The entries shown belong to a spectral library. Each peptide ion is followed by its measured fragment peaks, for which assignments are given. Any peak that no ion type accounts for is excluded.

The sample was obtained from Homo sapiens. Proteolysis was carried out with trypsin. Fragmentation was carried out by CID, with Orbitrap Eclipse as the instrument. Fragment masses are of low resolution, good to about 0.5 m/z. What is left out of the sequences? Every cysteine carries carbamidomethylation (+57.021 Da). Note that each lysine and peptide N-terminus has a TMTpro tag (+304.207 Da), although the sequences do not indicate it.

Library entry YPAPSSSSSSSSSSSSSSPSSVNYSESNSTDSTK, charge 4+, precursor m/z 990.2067
451.38 58 y(1)
468.37 100 b(1)
552.53 17 y(2)
636.36 80 b(3)
637.35 38 b(3) isotope
639.44 28 y(3)
754.50 33 y(4)
819.17 65 y(12)^2+
855.61 23 y(5)
912.15 15 y(14)^2+
942.64 41 y(6)
1047.80 87 y(17)^2+
1091.26 49 y(18)^2+
1272.59 13 y(9)
1300.34 31 b(24)^2+
1342.65 13 b(11) or y(10)-NH3
Certainty: firm, 99%

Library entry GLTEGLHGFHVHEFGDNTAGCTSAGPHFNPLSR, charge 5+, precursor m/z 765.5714
472.28 38 y(4)
506.99 42 b(7)^2+
586.37 38 y(5)
587.39 18 y(5) isotope
677.63 100 b(10)^2+
705.45 55 b(4)
706.50 20 b(4) isotope
733.60 78 y(6)
875.56 77 b(6)
876.56 28 b(6) isotope
894.22 90 y(17)^2+
967.52 38 y(8)
968.53 27 y(8) isotope
980.22 72 y(19)^2+
1019.80 24 b(16)^2+
1024.60 44 y(9)
1025.54 29 y(9) isotope
1053.82 88 y(20)^2+
1095.58 18 y(10)
Certainty: firm, 99%

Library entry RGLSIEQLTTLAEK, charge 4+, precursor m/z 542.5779
326.33 10 y(3)^2+
451.38 61 y(1)
452.40 6 y(1) isotope
500.43 100 b(2)-H2O
580.39 65 y(2)
581.38 10 y(2) isotope
604.42 7 y(8)^2+
633.44 4 y(3)-H2O
651.54 40 y(3)
652.44 11 y(3) isotope
693.61 36 b(10)-H2O^2+
702.59 54 b(10)^2+
759.11 62 b(11)^2+
764.56 2 y(4)
794.68 29 b(12)^2+
Certainty: firm, 98%

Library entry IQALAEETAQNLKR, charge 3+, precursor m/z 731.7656
390.33 37 a(1)
418.32 80 b(1)
419.30 20 b(1) isotope
546.42 45 b(2)
568.12 93 y(7)^2+
607.50 25 y(2)
617.45 84 b(3)
618.47 37 b(3) isotope
632.35 35 y(8)^2+
687.99 17 y(9)-H2O^2+
801.59 38 b(5)
802.58 25 b(5) isotope
834.69 21 y(4)
930.48 33 b(6)
945.76 67 y(5)-NH3
1010.44 100 b(13)^2+
1033.77 42 y(6)
1034.69 20 y(6) isotope
1059.66 29 b(7)
1060.59 24 b(7) isotope
1134.74 13 y(7)
1392.83 11 y(9)
1463.87 16 y(10)
Certainty: firm, 99%

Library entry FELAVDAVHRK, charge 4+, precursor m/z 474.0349
347.82 9 b(3)^2+
377.05 27 y(7)^3+
383.40 15 b(4)^2+
400.69 24 y(8)^3+
422.45 8 y(4)^2+
438.39 17 y(9)^3+
451.36 9 y(1)
457.72 20 y(5)^2+
515.48 100 y(6)^2+
564.98 95 y(7)^2+
581.35 40 b(2)
582.42 5 b(2) isotope
600.55 70 y(8)^2+
657.04 13 y(9)^2+
694.46 32 b(3)
695.41 8 b(3) isotope
765.46 26 b(4)
766.45 7 b(4) isotope
Certainty: firm, 99%